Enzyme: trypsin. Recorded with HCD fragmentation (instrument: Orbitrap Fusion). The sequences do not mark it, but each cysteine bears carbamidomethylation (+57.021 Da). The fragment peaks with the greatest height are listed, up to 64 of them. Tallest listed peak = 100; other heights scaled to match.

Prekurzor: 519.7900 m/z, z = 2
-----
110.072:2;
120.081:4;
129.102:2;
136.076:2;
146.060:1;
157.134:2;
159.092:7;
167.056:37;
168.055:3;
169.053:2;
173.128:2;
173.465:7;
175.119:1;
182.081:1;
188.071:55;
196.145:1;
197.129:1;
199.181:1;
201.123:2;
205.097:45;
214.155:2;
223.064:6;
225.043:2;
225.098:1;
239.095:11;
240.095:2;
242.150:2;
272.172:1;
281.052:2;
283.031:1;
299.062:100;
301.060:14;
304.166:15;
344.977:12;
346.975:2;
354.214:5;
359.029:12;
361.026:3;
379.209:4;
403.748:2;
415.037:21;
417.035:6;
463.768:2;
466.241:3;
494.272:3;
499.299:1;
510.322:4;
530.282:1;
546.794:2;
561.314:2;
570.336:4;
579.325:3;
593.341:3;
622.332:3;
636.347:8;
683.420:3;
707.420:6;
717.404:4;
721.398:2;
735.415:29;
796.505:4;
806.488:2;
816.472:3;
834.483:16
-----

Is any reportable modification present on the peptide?
None.

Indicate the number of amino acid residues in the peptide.
The peptide has 9 residues.

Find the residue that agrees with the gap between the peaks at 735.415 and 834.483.
A difference of 99.068 is observed; it matches valine (V), residue mass 99.068.

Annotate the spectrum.
imm. F (120.081), y1 (175.119), b2 (205.097), b3 (304.166), y3 (379.209), y5 (622.332), y6 (735.415), y7-H2O (816.472), y7 (834.483)

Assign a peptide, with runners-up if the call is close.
{"GFVLDKGFR": "98%"}

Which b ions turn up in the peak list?
b2 and b3.

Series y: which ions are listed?
y1, y3, y5, y6 and y7.